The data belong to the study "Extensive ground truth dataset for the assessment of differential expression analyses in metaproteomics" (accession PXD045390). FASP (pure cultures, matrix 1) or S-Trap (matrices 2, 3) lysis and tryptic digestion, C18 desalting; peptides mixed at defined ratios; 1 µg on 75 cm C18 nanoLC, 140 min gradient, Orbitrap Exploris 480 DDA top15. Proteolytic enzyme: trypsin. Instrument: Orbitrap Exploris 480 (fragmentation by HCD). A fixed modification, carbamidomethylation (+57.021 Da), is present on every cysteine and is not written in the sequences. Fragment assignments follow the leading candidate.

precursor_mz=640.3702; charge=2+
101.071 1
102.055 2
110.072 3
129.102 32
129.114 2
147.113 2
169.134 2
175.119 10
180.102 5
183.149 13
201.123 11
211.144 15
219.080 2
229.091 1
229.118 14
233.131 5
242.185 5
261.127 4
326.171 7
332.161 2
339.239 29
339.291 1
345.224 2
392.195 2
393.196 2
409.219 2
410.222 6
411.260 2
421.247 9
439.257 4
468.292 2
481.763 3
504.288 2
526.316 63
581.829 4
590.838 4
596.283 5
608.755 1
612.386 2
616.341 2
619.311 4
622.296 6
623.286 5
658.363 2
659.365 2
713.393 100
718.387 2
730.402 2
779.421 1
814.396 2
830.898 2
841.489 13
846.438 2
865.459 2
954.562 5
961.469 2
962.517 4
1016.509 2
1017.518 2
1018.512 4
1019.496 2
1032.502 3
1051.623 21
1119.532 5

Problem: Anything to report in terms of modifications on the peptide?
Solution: Negative.

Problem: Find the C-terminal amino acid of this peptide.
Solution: Arginine [R].

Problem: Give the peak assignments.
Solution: imm. E = 102.055, imm. R = 129.114, y(1)+ = 175.119, internal-PL-CO = 183.149, a(2)+ = 201.123, internal-PL = 211.144, b(2)+ = 229.118, internal-LK = 242.185, b(3)+ = 326.171, internal-PLK = 339.239, y(3)+ = 345.224, a(4)+ = 411.260, y(8)++ = 421.247, b(4)+ = 439.257, y(10)++ = 526.316, y(11)-H2O++ = 581.829, y(11)++ = 590.838, y(6)+ = 616.341, y(7)+ = 713.393, y(8)+ = 841.489, y(10)+ = 1051.623

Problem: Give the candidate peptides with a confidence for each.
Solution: VEPLKPAAEVAR (0.99)
Likely co-fragmented peptide: M[Oxidation]LAENNLSADQVDGSGKR [z=3] - b(2)+ = 261.127, b(3)+ = 332.161, y(5)+ = 504.288, y(6)+ = 619.311, y(7)+ = 718.387, y(8)+ = 846.438, y(9)+ = 961.469, y(10)+ = 1032.502, y(11)+ = 1119.532